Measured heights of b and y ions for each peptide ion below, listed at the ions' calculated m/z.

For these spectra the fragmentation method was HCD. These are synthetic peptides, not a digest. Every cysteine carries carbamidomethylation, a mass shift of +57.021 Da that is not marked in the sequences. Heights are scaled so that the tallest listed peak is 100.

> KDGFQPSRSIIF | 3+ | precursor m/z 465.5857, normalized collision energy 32
m/z 166.086: 100.0 (y1)
m/z 244.129: 11.0 (b2)
m/z 279.170: 6.5 (y2)
m/z 448.219: 8.2 (b4)
m/z 458.735: 13.3 (b8 2+)
m/z 502.251: 29.8 (b9 2+)
m/z 558.793: 22.1 (b10 2+)
m/z 615.336: 9.1 (b11 2+)
m/z 819.472: 43.2 (y7)

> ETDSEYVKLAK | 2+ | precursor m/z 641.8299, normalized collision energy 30
m/z 147.113: 81.1 (y1)
m/z 218.150: 50.5 (y2)
m/z 231.098: 26.6 (b2)
m/z 331.234: 39.0 (y3)
m/z 459.329: 56.9 (y4)
m/z 469.271: 28.3 (y8 2+)
m/z 526.785: 34.2 (y9 2+)
m/z 558.397: 40.0 (y5)
m/z 577.309: 53.8 (y10 2+)
m/z 721.461: 100.0 (y6)
m/z 850.503: 31.8 (y7)
m/z 937.535: 39.2 (y8)
m/z 1052.562: 87.2 (y9)
m/z 1136.547: 8.8 (b10)

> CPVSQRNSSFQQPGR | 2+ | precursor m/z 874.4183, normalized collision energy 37
m/z 175.119: 54.9 (y1)
m/z 258.091: 17.3 (b2)
m/z 329.193: 92.4 (y3)
m/z 357.159: 100.0 (b3)
m/z 457.252: 14.2 (y4)
m/z 585.310: 8.3 (y5)
m/z 696.342: 10.0 (y12 2+)
m/z 732.379: 9.7 (y6)
m/z 819.411: 17.3 (y7)
m/z 906.443: 28.3 (y8)
m/z 1020.486: 51.3 (y9)
m/z 1163.526: 16.0 (b10)
m/z 1291.585: 12.4 (b11)
m/z 1419.643: 36.5 (b12)

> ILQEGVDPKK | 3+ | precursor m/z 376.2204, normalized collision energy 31
m/z 147.113: 13.4 (y1)
m/z 186.634: 23.4 (y3 2+)
m/z 227.175: 6.2 (b2)
m/z 275.208: 14.0 (y2)
m/z 293.682: 0.3 (y5 2+)
m/z 322.192: 2.5 (y6 2+)
m/z 355.234: 3.7 (b3)
m/z 372.261: 100.0 (y3)
m/z 386.714: 0.3 (y7 2+)
m/z 450.743: 1.1 (y8 2+)
m/z 484.277: 1.1 (b4)
m/z 487.287: 12.4 (y4)
m/z 507.285: 1.3 (y9 2+)
m/z 541.298: 1.0 (b5)
m/z 586.356: 1.8 (y5)
m/z 643.377: 17.3 (y6)
m/z 755.393: 1.7 (b7)
m/z 772.420: 18.3 (y7)
m/z 900.479: 1.9 (y8)

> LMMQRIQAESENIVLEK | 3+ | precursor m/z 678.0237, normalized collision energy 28
m/z 147.113: 3.6 (y1)
m/z 245.132: 16.9 (b2)
m/z 276.155: 3.5 (y2)
m/z 389.239: 6.1 (y3)
m/z 451.241: 3.0 (b7 2+)
m/z 488.308: 5.2 (y4)
m/z 601.392: 1.1 (y5)
m/z 660.332: 1.7 (b5)
m/z 715.435: 4.2 (y6)
m/z 716.340: 1.8 (b12 2+)
m/z 764.920: 5.8 (y13 2+)
m/z 773.416: 3.2 (b6)
m/z 828.949: 16.4 (y14 2+)
m/z 844.477: 1.7 (y7)
m/z 894.470: 100.0 (y15 2+)
m/z 901.475: 2.9 (b7)
m/z 931.509: 9.3 (y8)
m/z 959.990: 28.0 (y16 2+)
m/z 1060.552: 4.3 (y9)
m/z 1101.554: 1.1 (b9)
m/z 1131.589: 5.7 (y10)

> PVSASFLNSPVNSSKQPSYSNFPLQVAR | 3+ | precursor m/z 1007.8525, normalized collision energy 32
m/z 175.119: 15.2 (y1)
m/z 197.128: 35.5 (b2)
m/z 246.156: 8.3 (y2)
m/z 284.160: 29.0 (b3)
m/z 345.224: 8.0 (y3)
m/z 355.198: 12.6 (b4)
m/z 442.230: 11.3 (b5)
m/z 473.283: 6.0 (y4)
m/z 586.367: 2.1 (y5)
m/z 589.298: 7.1 (b6)
m/z 683.420: 45.6 (y6)
m/z 689.859: 6.7 (y12 2+)
m/z 816.425: 3.7 (b8)
m/z 822.423: 2.3 (b16 2+)
m/z 830.488: 13.7 (y7)
m/z 903.457: 7.7 (b9)
m/z 904.968: 2.1 (y16 2+)
m/z 944.531: 11.4 (y8)
m/z 961.990: 4.5 (y17 2+)
m/z 1031.563: 23.2 (y9)
m/z 1060.050: 15.7 (y19 2+)
m/z 1099.578: 2.0 (b11)
m/z 1103.566: 8.0 (y20 2+)
m/z 1160.588: 9.4 (y21 2+)
m/z 1194.627: 8.7 (y10)
m/z 1217.130: 7.2 (y22 2+)
m/z 1281.659: 9.5 (y11)
m/z 1290.664: 6.9 (y23 2+)
m/z 1334.180: 5.4 (y24 2+)
m/z 1378.711: 100.0 (y12)
m/z 1413.214: 13.1 (y26 2+)
m/z 1506.770: 15.8 (y13)
m/z 1634.865: 3.5 (y14)
m/z 1643.839: 3.3 (b16)
m/z 1721.897: 3.8 (y15)
m/z 1922.972: 2.3 (y17)

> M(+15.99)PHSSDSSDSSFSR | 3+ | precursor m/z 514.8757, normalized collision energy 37
m/z 175.119: 25.0 (y1)
m/z 262.151: 33.5 (y2)
m/z 336.126: 11.7 (b6 2+)
m/z 382.154: 11.4 (b3)
m/z 409.219: 63.3 (y3)
m/z 469.186: 6.1 (b4)
m/z 496.251: 74.8 (y4)
m/z 583.283: 100.0 (y5)
m/z 671.245: 16.7 (b6)
m/z 698.310: 50.1 (y6)
m/z 758.277: 13.6 (b7)
m/z 785.342: 11.1 (y7)
m/z 872.374: 5.9 (y8)